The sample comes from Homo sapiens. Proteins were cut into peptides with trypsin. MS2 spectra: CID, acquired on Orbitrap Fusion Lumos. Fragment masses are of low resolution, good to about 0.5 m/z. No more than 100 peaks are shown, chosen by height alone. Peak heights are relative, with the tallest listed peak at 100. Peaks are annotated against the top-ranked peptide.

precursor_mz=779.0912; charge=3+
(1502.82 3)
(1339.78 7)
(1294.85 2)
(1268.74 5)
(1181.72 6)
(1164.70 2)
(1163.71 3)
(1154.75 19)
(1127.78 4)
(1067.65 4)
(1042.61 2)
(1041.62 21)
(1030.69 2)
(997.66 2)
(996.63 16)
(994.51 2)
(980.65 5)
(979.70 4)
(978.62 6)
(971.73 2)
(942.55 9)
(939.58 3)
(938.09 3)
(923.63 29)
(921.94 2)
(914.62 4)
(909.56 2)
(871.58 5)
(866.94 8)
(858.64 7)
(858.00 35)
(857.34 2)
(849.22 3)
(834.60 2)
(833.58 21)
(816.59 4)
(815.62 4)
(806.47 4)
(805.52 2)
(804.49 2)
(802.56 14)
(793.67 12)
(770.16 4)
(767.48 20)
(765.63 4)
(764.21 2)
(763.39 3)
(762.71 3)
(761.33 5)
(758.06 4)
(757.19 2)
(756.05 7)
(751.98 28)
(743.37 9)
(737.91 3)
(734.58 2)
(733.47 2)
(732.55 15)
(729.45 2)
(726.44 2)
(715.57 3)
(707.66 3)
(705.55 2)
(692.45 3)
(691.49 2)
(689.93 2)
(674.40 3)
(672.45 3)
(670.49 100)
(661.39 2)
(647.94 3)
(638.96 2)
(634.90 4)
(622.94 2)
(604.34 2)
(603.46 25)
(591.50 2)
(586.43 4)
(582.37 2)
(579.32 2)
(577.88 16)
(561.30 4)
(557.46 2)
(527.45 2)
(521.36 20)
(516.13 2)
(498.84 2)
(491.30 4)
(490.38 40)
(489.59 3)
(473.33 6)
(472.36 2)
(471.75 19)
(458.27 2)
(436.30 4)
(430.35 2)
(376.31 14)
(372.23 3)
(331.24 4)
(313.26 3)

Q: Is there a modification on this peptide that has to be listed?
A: Yes. Present: a TMT 6/10/11-plex tag on the N-terminus and a TMT 6/10/11-plex tag on K17.

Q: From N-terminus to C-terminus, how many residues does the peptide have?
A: 17 residues in total.

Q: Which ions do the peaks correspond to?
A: 376.31 y1 +K[+229.1629], 490.38 y2 +N, 603.46 y3 +I, 732.55 y4 +E, 833.58 y5 +T, 996.63 y6 +Y, 498.84 y6^2+, 1067.65 y7 +A, 1181.72 y8 +N, 1294.85 y9 +I, 647.94 y9^2+, 331.24 b1 +[+229.1629]-T, 672.45 b4 +PED, 743.37 b5 +A, 871.58 b6 +Q, 942.55 b7 +A, 471.75 b7^2+, 1041.62 b8 +V, 521.36 b8^2+, 1154.75 b9 +I, 577.88 b9^2+, 1268.74 b10 +N, 634.90 b10^2+, 1339.78 b11 +A, 670.49 b11^2+, 1502.82 b12 +Y, 751.98 b12^2+, 802.56 b13^2+ +T, 866.94 b14^2+ +E, 923.63 b15^2+ +I, 980.65 b16^2+ +N, 473.33 y2-NH3, 586.43 y3-NH3, 815.62 y5-H2O, 978.62 y6-H2O, 1163.71 y8-H2O, 793.67 b13-H2O^2+, 858.00 b14-H2O^2+, 491.30 y2 13C, 604.34 y3 13C, 733.47 y4 13C, 834.60 y5 13C, 979.70 y6-H2O 13C, 997.66 y6 13C, 1042.61 b8 13C

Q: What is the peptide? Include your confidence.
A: [+229.1629]-TPEDAQAVINAYTEINK[+229.1629] (confident, 99%)

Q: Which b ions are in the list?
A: b1, b4, b5, b6, b7, b8, b9, b10, b11, b12, b13, b14, b15 and b16.

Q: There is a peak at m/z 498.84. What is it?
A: The m/z 498.84 peak is y6^2+, meaning the last 6 residues (YTEINK), charge 2+.

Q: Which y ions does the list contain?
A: y1, y2, y3, y4, y5, y6, y7, y8 and y9.

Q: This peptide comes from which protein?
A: La-related protein 7 (LARP7, Q4G0J3), residues 499 to 515.